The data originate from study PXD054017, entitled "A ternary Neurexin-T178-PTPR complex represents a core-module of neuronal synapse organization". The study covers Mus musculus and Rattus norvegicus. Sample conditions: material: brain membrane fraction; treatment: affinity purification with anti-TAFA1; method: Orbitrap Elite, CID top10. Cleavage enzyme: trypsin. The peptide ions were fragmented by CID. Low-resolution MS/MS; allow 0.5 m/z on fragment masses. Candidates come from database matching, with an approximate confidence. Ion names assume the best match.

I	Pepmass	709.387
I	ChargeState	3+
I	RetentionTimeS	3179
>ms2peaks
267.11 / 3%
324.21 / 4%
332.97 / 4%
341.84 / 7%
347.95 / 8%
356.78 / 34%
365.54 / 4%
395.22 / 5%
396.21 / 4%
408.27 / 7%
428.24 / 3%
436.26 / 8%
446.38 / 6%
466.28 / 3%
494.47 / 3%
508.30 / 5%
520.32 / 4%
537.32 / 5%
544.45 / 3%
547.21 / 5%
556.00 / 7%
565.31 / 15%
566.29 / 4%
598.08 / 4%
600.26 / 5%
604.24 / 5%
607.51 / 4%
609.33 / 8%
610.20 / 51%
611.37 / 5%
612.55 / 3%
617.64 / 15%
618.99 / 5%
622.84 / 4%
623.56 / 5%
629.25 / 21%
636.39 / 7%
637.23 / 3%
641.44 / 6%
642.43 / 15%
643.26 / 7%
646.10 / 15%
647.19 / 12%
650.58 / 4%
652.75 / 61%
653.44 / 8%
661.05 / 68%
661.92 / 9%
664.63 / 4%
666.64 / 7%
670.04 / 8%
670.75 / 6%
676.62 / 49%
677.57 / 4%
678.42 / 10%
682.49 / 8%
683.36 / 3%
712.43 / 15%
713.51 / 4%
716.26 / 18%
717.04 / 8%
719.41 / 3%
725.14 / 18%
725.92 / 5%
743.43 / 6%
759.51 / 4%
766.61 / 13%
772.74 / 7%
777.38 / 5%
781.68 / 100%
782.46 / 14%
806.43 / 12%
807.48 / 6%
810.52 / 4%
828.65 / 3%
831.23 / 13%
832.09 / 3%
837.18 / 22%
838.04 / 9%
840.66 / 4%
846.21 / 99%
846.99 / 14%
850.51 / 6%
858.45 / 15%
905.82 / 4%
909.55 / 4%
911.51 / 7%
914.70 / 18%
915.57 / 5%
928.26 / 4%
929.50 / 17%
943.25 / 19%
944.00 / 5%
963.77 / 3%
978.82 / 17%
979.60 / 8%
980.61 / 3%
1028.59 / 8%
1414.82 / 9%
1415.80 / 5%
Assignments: y4 428.24 | y6 712.43 | y6++ 356.78 | y10++ 556.00 | y12++ 661.05 | y13++ 725.14 | y14++ 781.68 | y15++ 846.21 | y16++ 914.70 | y16+++ 610.20 | y17++ 943.25 | y17+++ 629.25 | y18++ 978.82 | y18+++ 652.75 | y19+++ 676.62 | b5 436.26 | b6 565.31 | b7 678.42 | b8 806.43 | b11++ 544.45 | b14 1414.82 | y15-H2O++ 837.18 | y6 isotope 713.51 | b8 isotope 807.48 | b14 isotope 1415.80
Candidates, best first:
#1 VAAGHELQPLAIVDQRPS[-18.0106]SR, probability 35%
#2 VAAGHELQPLAIVDQRPSS[-18.0106]R, probability 35%
#3 VAAGHELQPLAIVD[-18.0106]QRPSSR, probability 15%
#4 something else, probability 15%
Positional isomers that this scan does not fully resolve.